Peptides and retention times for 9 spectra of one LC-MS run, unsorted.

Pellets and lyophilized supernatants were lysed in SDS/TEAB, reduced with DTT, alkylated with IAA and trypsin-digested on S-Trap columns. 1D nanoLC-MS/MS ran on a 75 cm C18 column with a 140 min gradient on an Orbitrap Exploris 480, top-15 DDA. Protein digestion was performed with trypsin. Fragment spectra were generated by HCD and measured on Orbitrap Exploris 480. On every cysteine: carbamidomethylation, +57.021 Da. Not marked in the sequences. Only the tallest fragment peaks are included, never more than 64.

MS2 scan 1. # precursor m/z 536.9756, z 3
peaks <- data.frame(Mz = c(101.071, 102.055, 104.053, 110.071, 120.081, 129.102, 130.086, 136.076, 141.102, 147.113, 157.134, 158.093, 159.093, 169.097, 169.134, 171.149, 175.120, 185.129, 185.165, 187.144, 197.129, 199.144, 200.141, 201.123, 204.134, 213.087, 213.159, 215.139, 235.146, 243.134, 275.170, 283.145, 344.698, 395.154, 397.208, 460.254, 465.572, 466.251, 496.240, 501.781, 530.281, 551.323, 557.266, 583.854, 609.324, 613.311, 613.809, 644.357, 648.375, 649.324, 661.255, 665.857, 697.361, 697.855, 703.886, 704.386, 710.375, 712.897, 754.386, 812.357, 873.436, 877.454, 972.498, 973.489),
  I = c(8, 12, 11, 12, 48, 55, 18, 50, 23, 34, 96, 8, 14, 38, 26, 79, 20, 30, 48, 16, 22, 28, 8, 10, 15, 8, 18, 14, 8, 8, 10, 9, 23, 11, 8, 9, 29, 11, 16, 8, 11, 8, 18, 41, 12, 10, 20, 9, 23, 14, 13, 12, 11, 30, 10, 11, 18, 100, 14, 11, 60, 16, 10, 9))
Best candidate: AIEEPLRQIVANAGK (very high)
Assignments:
y1 +K	147.113
y2 +G	204.134
y3 +A	275.170
y5 +AN	460.254
y11++	583.854
y12++ +E	648.375
y13++ +E	712.897
b2 +AI	185.129
y1-H2O	129.102
y1-NH3	130.086
y13-H2O++	703.886
y13-NH3++	704.386
a2	157.134
immonium Q	101.071
immonium E	102.055
Eluted at 67.0 min

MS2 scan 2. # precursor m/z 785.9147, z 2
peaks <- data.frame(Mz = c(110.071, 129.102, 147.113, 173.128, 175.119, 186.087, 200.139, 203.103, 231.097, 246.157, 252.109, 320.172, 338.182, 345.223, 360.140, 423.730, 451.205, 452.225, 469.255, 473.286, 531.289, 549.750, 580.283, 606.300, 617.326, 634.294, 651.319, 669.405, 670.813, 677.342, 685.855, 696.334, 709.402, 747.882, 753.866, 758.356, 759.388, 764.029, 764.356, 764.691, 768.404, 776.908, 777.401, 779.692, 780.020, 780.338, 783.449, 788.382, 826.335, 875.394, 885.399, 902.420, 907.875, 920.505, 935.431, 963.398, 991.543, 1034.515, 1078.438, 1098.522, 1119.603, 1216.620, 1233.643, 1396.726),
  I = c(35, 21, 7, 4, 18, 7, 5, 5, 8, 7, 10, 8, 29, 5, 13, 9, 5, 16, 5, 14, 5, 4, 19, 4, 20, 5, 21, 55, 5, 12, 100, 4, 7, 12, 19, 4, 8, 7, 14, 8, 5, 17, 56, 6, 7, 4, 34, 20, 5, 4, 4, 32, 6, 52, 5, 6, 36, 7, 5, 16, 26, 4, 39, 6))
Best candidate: SIHNQAHNPVGAVAR (very high)
Assignments:
y1 +R	175.119
y2 +A	246.157
y3 +V	345.223
y5 +GA	473.286
y7 +PV	669.405
y8 +N	783.449
y9 +H	920.505
y10 +A	991.543
y11 +Q	1119.603
y12 +N	1233.643
y12++	617.326
y13++ +H	685.855
b3 +SIH	338.182
b4 +N	452.225
b5 +Q	580.283
b6 +A	651.319
b7 +H	788.382
b8 +N	902.420
y12-NH3	1216.620
y13-NH3++	677.342
b3-H2O	320.172
b6-NH3	634.294
b8-NH3	885.399
a2	173.128
p-H2O++	776.908
p-NH3++	777.401
int(HN)	252.109
int(HNQA)	451.205
immonium H	110.071
Eluted at 37.0 min

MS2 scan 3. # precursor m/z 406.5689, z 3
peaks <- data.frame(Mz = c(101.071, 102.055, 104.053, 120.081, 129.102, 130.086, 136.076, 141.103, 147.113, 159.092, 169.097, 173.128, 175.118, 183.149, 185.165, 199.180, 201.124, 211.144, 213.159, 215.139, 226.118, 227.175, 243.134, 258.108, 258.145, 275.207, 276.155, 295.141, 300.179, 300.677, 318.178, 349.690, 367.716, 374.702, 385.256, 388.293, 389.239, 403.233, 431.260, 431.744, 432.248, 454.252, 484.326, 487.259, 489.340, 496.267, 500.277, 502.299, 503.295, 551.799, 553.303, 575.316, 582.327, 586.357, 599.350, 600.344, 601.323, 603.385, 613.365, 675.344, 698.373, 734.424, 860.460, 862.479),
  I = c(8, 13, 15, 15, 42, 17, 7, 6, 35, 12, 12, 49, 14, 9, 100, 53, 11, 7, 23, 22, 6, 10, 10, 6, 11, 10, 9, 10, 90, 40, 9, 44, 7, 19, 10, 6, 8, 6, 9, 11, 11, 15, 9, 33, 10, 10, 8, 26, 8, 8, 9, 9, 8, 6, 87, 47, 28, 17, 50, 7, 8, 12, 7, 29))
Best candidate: LLEGAMNTLKK (very high)
Assignments:
y1 +K	147.113
y2 +K	275.207
y3 +L	388.293
y4 +T	489.340
y5 +N	603.385
y6 +M	734.424
y6++	367.716
y7++ +A	403.233
y8 +G	862.479
y8++	431.744
y9++ +E	496.267
b2 +LL	227.175
y1-H2O	129.102
y1-NH3	130.086
y5-NH3	586.357
y9-H2O++	487.259
a2	199.180
int(EGA)	258.108
immonium E	102.055
immonium M	104.053
y8++ isotope	432.248
Eluted at 50.5 min

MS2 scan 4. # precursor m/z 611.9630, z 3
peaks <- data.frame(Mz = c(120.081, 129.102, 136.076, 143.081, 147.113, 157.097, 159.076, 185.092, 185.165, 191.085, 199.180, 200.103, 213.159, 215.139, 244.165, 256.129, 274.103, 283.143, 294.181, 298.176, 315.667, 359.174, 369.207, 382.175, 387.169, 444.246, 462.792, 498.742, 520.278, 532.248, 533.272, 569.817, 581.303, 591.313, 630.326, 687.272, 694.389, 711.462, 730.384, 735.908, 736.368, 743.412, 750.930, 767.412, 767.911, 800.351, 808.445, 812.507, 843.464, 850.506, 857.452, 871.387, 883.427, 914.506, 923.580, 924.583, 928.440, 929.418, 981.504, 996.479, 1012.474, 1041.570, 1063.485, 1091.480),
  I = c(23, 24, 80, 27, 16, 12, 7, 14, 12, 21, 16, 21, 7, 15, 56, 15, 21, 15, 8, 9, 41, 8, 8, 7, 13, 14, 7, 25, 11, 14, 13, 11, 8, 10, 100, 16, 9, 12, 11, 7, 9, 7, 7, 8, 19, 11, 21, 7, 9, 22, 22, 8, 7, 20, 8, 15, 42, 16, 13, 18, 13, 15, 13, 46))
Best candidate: YGDDHVIAGYIPSAMPK (high)
Assignments:
y1 +K	147.113
y2 +P	244.165
y5 +SAM	533.272
y6 +P	630.326
y6++	315.667
y7 +I	743.412
b6	687.272
b7 +I	800.351
b8 +A	871.387
b10 +GY	1091.480
y1-H2O	129.102
a10	1063.485
int(PSA)	256.129
int(IPS)	298.176
int(PSAM)	387.169
immonium Y	136.076
Eluted at 74.9 min

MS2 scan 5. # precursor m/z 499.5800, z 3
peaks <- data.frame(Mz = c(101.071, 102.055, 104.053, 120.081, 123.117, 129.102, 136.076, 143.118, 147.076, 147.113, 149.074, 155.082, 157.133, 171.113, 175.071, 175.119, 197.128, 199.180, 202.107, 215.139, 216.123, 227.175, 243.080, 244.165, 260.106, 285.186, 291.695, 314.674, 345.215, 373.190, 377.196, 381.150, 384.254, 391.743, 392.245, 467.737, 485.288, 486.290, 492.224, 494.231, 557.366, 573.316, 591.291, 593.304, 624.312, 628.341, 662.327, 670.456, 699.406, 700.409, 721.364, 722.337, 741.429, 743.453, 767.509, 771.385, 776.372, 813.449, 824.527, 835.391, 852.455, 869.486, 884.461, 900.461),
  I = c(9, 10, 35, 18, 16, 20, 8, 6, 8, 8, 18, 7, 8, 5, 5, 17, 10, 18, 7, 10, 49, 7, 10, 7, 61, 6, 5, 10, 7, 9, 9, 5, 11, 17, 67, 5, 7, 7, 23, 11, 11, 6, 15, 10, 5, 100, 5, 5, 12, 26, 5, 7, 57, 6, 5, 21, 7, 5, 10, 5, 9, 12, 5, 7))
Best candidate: EHNLVQNAVDAMR (very high)
Assignments:
y1 +R	175.119
y3 +AM	377.196
y4 +D	492.224
y5 +V	591.291
y6 +A	662.327
y7 +N	776.372
b3 +EHN	381.150
b4 +L	494.231
b5 +V	593.304
b6 +Q	721.364
a1	102.055
immonium Q	101.071
immonium M	104.053
Eluted at 59.6 min

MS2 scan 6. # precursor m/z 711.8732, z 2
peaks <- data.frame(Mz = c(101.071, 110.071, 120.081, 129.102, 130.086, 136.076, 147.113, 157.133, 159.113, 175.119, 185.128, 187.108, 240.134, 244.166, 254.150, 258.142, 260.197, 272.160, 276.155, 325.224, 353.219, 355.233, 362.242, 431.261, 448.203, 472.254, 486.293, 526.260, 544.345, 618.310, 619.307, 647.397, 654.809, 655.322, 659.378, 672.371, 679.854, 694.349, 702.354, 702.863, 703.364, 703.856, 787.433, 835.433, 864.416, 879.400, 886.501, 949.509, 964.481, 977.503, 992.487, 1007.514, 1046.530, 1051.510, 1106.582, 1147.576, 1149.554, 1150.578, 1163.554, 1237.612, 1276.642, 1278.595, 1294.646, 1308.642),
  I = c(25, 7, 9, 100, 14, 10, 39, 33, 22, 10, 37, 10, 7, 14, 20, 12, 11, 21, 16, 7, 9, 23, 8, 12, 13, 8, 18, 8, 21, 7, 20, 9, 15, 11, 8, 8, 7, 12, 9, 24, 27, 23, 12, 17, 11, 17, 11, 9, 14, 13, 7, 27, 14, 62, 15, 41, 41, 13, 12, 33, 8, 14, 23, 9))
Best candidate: KFTCVQDIGNLK (very high)
Assignments:
y1 +K	147.113
y2 +L	260.197
y4 +GN	431.261
y5 +I	544.345
y6 +D	659.378
y7 +Q	787.433
y8 +V	886.501
y9 +C	1046.530
y10 +T	1147.576
y11 +F	1294.646
b7	879.400
b8 +I	992.487
b10 +GN	1163.554
b11 +L	1276.642
y1-H2O	129.102
y1-NH3	130.086
b5-H2O	618.310
p-H2O++	702.863
p-NH3++	703.364
immonium Q	101.071
immonium F	120.081
Probable co-eluting peptide: SRLDSFTGIGDEK, 2+, precursor 712.85. Ions: y2 276.155, y4 448.203, b4 472.254, b8 864.416, b9 977.503, b11 1149.554, b12 1278.595
Eluted at 53.3 min

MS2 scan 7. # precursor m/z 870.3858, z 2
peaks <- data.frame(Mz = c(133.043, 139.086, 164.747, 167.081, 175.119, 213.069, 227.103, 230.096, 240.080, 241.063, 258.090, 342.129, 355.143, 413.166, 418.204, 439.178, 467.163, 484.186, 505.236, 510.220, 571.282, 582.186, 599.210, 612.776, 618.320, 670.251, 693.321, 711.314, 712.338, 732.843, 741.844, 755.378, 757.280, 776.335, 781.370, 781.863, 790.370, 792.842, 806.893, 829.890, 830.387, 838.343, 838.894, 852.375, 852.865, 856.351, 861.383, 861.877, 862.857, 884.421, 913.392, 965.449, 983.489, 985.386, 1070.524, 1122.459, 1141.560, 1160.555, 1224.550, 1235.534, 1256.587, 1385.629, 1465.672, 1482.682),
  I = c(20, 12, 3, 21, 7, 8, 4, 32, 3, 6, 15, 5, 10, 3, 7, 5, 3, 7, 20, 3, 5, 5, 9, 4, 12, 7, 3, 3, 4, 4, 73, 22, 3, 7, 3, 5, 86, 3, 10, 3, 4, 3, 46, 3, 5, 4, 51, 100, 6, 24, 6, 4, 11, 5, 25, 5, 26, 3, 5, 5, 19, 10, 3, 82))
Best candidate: CPPEDASVEHLSGGER (very high)
Assignments:
y1 +R	175.119
y4 +GGE	418.204
y5 +S	505.236
y6 +L	618.320
y7 +H	755.378
y8 +E	884.421
y9 +V	983.489
y10 +S	1070.524
y11 +A	1141.560
y11++	571.282
y12 +D	1256.587
y13 +E	1385.629
y13++	693.321
y14 +P	1482.682
y14++	741.844
y15++ +P	790.370
b2 +CP	258.090
b3 +P	355.143
b4 +E	484.186
b5 +D	599.210
b6 +A	670.251
b7 +S	757.280
b8 +V	856.351
b9 +E	985.386
b10 +H	1122.459
b11 +L	1235.534
y14-H2O++	732.843
y15-H2O++	781.370
y15-NH3++	781.863
b2-H2O	240.080
b8-H2O	838.343
a1	133.043
a2	230.096
p-H2O++	861.383
p-NH3++	861.877
int(PE)	227.103
int(PED)	342.129
int(PEDA)	413.166
int(PPEDA)	510.220
Probable co-eluting peptide: GVVM[Oxidation]NPVDHPM[Oxidation]GGGEGR, 2+, precursor 870.89. Ions: y8 776.335, y9 913.392, b9 965.449, y12 1224.550
Eluted at 43.1 min

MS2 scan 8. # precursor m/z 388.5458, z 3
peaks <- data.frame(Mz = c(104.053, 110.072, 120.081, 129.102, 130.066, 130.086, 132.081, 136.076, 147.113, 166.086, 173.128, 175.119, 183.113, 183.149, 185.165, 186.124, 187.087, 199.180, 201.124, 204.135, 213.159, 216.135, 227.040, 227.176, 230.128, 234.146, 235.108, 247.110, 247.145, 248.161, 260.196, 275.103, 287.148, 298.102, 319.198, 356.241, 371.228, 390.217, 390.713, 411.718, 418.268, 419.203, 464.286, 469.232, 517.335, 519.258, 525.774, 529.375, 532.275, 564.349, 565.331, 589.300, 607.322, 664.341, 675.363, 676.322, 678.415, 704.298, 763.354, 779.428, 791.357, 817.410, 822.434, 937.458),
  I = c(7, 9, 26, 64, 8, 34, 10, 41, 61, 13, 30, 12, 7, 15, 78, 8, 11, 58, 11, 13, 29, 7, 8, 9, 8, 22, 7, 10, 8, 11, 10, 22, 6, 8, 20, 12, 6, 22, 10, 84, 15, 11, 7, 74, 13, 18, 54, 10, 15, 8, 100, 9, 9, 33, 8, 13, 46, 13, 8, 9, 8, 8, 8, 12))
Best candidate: LLDFRPGMSK (very high)
Assignments:
y1 +K	147.113
y2 +S	234.146
y5 +PGM	519.258
y6 +R	675.363
y7 +F	822.434
y7++	411.718
y8 +D	937.458
y8++	469.232
y9++ +L	525.774
b2 +LL	227.176
y1-H2O	129.102
y1-NH3	130.086
y2-H2O	216.135
a2	199.180
int(DFR)	419.203
immonium M	104.053
immonium F	120.081
Eluted at 56.2 min

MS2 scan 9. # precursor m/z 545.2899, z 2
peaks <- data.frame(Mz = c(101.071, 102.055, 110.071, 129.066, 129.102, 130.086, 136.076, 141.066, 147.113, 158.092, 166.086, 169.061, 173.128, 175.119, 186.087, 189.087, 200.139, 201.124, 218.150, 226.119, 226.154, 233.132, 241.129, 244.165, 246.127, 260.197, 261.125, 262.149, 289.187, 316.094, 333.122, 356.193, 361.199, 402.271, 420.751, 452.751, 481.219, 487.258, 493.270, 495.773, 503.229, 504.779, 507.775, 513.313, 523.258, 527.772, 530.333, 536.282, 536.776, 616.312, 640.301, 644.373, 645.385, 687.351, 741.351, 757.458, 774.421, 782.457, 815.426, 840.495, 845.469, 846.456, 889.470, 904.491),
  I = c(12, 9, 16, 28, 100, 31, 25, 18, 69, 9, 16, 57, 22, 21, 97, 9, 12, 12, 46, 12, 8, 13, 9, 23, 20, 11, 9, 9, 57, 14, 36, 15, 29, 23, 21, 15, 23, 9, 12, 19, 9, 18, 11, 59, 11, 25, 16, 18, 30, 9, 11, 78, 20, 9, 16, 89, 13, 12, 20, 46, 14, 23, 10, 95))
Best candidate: GQM[Oxidation]LNQIAAK (very high)
Assignments:
y1 +K	147.113
y2 +A	218.150
y3 +A	289.187
y4 +I	402.271
y5 +Q	530.333
y6 +N	644.373
y7 +L	757.458
y8 +M[Oxidation]	904.491
y8++	452.751
b2 +GQ	186.087
b3 +M[Oxidation]	333.122
y1-H2O	129.102
y1-NH3	130.086
y2-H2O	200.139
y2-NH3	201.124
y8-CH4SO	840.495
y8-CH4SO++	420.751
b2-NH3	169.061
b3-NH3	316.094
a2	158.092
p-H2O++	536.282
p-NH3++	536.776
int(M[Oxidation]L-CO)	233.132
int(M[Oxidation]L)	261.125
int(LNQ)	356.193
int(QM[Oxidation]LN)	503.229
immonium Q	101.071
Eluted at 41.3 min